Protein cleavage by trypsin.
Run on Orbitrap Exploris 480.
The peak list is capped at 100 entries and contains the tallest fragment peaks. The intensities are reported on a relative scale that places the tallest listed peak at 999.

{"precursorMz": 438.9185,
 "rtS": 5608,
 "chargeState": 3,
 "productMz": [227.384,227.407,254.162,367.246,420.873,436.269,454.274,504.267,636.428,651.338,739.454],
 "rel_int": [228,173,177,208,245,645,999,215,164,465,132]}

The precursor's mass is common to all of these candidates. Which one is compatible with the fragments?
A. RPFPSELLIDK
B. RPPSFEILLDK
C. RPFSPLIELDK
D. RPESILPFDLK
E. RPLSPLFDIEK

Answer: E, RPLSPLFDIEK. A count of matched b and y ions gives 1 for A, 1 for B, 2 for C, 1 for D and 5 for E.

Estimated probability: 99%
Identified fragments:
254.162	b2
367.246	b3
436.269	b4-H2O
454.274	b4
504.267	y4
651.338	y5